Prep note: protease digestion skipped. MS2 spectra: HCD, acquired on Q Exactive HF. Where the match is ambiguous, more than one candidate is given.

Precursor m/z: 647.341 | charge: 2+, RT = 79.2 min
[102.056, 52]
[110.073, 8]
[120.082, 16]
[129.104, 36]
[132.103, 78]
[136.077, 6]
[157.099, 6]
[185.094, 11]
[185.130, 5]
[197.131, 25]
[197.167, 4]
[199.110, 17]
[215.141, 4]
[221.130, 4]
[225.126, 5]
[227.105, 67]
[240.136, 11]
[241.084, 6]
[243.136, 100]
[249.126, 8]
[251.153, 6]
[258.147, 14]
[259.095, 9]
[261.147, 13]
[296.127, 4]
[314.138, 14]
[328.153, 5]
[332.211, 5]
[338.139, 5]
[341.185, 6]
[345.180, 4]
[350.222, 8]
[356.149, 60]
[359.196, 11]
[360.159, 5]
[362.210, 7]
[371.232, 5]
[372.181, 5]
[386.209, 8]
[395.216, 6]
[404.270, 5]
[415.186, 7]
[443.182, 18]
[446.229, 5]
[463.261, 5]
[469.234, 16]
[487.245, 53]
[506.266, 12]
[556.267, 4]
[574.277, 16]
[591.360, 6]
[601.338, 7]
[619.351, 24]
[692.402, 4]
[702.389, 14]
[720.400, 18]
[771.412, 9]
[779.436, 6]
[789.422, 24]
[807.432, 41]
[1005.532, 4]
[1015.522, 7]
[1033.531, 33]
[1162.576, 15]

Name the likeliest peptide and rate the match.
KETFLTSPEEL - confident, 99%

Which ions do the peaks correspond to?
102.056  imm E
120.082  imm F
132.103  y1
157.099  int. SP-CO
185.094  int. SP
197.131  int. LT-H2O
199.110  int. PE-CO
215.141  int. LT
221.130  int. TF-CO
227.105  int. PE
240.136  b2-H2O
241.084  int. EE-H2O
243.136  y2-H2O
249.126  int. TF
258.147  b2
259.095  int. EE
261.147  y2
296.127  int. SPE-H2O
314.138  int. SPE
338.139  int. PEE-H2O
341.185  b3-H2O
356.149  int. PEE
359.196  b3
362.210  int. TFL
372.181  y3-H2O
395.216  b7-H2O++
415.186  int. TSPE
443.182  int. SPEE
463.261  int. TFLT
469.234  y4-H2O
487.245  y4
506.266  b4
556.267  y5-H2O
574.277  y5
591.360  a5
601.338  b5-H2O
619.351  b5
692.402  a6
702.389  b6-H2O
720.400  b6
779.436  a7
789.422  b7-H2O
807.432  b7
1005.532  a9
1015.522  b9-H2O
1033.531  b9
1162.576  b10

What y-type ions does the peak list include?
y1, y2, y4 and y5.

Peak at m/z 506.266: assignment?
The peak at m/z 506.266 is the ion b4, which here means the first 4 residues (KETF), charge 1+.

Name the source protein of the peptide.
Activator of 90 kDa heat shock protein ATPase homolog 1 (AHSA1, O95433), residues 212 to 222.

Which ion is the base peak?
m/z 243.136 = y2-H2O; the last 2 residues (EL), charge 1+ after loss of water.